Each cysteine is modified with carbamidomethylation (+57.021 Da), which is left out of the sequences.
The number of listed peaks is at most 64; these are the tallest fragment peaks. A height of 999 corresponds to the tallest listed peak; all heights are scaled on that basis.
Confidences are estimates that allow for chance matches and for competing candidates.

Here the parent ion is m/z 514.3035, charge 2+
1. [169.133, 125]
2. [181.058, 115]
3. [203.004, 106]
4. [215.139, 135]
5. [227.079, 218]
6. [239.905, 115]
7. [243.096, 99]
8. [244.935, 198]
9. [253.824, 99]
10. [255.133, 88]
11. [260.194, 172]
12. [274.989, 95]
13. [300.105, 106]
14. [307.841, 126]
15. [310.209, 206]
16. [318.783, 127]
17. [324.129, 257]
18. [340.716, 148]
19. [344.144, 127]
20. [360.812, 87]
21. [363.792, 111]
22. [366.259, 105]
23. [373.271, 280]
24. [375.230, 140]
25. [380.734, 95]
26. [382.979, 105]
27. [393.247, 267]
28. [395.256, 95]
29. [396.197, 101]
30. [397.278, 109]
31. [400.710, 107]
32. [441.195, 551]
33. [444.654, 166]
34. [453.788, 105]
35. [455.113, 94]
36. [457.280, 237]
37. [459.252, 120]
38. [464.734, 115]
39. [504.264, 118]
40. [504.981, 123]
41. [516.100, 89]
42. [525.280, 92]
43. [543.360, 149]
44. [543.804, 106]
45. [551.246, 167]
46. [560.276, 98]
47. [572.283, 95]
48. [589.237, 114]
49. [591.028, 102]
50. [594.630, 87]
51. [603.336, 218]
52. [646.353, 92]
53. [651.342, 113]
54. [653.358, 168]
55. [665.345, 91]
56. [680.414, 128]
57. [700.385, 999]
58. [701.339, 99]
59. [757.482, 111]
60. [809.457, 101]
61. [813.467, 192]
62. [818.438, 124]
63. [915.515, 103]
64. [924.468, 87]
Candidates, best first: {"ITIPVEDIK": "99%"}
Modified residues: none
Calculated mass: 1026.5961 Da
Error: -3.6 ppm
Explained intensity: 30%
Backbone bonds with an ion: 6 of 8
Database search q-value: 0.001
Protein match: NADH dehydrogenase (yjlD, Q9HR27)
Species: Halobacterium salinarum
Measured neutral mass: 1026.592 Da
Peak identities: b2 (215.139) | y2 (260.194) | b3-H2O (310.209) | internal-VED (344.144) | y3 (375.230) | internal-PVED (441.195) | y4 (504.264) | y5 (603.336) | y6 (700.385) | y7 (813.467)

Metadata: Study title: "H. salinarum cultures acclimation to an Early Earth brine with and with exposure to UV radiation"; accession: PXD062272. The sample was taken from Halobacterium salinarum NRC-1. Sample conditions: strain: NRC-1; material: cell envelope extract; extract: cell envelope proteins, tryptic digest. Cleavage enzyme: trypsin. Measured on maXis.